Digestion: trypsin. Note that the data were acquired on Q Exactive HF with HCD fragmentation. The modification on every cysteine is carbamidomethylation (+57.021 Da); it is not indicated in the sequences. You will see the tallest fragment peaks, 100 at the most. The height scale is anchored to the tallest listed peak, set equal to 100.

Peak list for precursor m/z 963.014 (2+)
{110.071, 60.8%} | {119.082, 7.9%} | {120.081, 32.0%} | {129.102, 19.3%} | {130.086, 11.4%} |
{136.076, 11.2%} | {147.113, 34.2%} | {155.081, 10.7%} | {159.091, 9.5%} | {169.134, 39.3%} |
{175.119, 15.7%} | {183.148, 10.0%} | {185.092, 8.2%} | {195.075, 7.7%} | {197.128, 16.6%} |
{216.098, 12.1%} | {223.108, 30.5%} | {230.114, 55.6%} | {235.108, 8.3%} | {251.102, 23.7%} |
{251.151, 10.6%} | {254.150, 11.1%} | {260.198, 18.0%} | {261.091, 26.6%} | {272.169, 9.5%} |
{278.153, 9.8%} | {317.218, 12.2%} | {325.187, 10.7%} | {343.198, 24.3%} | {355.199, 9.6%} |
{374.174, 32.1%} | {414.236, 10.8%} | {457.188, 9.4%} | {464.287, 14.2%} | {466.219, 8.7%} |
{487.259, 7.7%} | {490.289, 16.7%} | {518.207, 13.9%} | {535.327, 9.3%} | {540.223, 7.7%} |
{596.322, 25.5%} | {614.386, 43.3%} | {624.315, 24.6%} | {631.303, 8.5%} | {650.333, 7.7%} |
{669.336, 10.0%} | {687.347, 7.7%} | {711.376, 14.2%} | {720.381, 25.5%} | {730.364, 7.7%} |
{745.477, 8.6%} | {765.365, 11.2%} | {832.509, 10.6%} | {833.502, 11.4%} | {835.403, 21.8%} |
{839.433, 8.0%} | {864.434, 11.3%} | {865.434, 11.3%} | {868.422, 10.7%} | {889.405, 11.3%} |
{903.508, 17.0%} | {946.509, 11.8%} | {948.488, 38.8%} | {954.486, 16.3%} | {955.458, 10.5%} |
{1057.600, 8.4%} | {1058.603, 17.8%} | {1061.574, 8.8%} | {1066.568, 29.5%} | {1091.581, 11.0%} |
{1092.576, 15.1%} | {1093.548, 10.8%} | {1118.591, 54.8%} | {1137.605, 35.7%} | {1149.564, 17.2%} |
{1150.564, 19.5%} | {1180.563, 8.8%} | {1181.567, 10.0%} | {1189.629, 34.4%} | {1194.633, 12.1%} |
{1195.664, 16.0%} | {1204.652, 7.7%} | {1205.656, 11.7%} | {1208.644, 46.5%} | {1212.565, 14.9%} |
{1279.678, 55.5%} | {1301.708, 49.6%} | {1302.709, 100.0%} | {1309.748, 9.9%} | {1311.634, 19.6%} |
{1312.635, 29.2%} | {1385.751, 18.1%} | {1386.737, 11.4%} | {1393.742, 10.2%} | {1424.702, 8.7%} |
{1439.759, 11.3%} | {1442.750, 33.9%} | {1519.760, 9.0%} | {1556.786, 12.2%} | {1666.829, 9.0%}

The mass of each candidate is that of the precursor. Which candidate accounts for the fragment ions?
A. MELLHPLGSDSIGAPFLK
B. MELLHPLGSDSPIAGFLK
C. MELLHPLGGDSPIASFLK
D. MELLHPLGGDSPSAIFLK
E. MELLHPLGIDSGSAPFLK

Candidate B: MELLHPLGSDSPIAGFLK. Compare the matched b and y ions: 12 for A, 14 for B, 11 for C, 11 for D and 9 for E.

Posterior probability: 99%
Explained peaks: 110.071 immonium H, 120.081 immonium F, 129.102 y1-H2O, 130.086 y1-NH3, 147.113 y1, 260.198 y2, 261.091 b2, 355.199 int PLGS, 374.174 b3, 464.287 y4, 487.259 b4, 535.327 y5, 596.322 a5, 624.315 b5, 711.376 y14-NH3²⁺, 832.509 y8, 954.486 precursor-NH3²⁺, 1091.581 y11, 1093.548 b10, 1180.563 b11, 1181.567 b11+i, 1204.652 y12, 1301.708 y13
Likely interfering peptide: TQLASWSDPTEETGPVAGILDTETLEK (3+, m/z 963.48): 230.114 b2, 343.198 b3, 414.236 b4, 490.289 y4, 687.347 b6, 720.381 y6, 835.403 y7, 889.405 b8, 948.488 y8, 1061.574 y9, 1118.591 y10, 1189.629 y11, 1385.751 y13